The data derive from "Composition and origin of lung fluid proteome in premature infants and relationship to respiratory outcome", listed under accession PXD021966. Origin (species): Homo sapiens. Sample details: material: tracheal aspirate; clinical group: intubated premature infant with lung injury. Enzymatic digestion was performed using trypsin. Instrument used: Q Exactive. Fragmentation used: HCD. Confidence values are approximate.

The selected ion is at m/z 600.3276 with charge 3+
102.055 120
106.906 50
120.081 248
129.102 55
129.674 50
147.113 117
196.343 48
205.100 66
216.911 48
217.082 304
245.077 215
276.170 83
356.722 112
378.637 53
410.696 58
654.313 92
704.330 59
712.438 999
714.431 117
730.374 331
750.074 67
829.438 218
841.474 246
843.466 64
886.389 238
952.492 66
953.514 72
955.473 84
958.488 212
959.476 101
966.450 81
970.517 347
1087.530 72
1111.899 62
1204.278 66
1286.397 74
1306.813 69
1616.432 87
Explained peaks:
- 147.113: y(1) +K
- 712.438: y(6)
- 356.722: y(6)^2+
- 841.474: y(7) +E
- 970.517: y(8) +E
- 245.077: b(2) +DE
- 730.374: b(6)
- 829.438: b(7) +V
- 958.488: b(8) +E
- 1087.530: b(9) +E
- 129.102: y(1)-H2O
- 217.082: a(2)
- 276.170: int FK
- 102.055: Imm-E
- 120.081: Imm-F
Leading candidate: DEFKPLVEEPQNLIK (confidence 0.90)
PTMs: none | Precursor mass error: +5.4 ppm | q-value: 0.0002